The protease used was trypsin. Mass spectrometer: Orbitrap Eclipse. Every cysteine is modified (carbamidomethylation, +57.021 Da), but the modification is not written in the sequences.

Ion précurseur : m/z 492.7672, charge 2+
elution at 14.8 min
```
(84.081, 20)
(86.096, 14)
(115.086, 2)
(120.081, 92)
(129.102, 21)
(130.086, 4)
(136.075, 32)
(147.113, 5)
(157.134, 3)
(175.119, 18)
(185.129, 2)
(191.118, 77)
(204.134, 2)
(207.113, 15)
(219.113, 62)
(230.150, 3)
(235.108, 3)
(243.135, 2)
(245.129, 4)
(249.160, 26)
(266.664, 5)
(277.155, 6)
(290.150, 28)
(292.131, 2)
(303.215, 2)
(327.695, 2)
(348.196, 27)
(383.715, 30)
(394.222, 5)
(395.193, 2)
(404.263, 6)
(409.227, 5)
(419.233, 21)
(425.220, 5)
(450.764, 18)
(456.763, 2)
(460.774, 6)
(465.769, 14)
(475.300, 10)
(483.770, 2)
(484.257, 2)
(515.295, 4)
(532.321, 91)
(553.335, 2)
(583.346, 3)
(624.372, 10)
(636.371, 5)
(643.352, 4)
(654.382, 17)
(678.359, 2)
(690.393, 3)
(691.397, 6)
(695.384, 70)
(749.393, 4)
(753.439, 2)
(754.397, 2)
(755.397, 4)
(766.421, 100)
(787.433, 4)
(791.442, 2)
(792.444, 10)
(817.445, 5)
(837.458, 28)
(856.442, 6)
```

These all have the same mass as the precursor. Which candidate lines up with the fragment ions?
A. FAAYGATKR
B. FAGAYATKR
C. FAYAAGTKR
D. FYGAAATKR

(A)
Count of matched b and y ions: 14 for A, 9 for B, 10 for C and 6 for D.

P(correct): 99%
Fragment annotation: 766.421 y_7, 120.081 imm. F, 532.321 y_5, 191.118 a_2, 695.384 y_6, 219.113 b_2, 136.075 imm. Y, 383.715 y_7(2+), 837.458 y_8, 290.150 b_3, 348.196 y_6(2+), 419.233 y_8(2+), 84.081 imm. K-NH3, 175.119 y_1, 207.113 internal AY-CO, 475.300 y_4, 404.263 y_3, 266.664 y_5(2+), 749.393 y_7-NH3, 515.295 y_5-NH3, 235.108 internal AY, 230.150 internal TK, 678.359 y_6-NH3, 303.215 y_2, 292.131 internal AYG, 484.257 precursor-NH3(2+)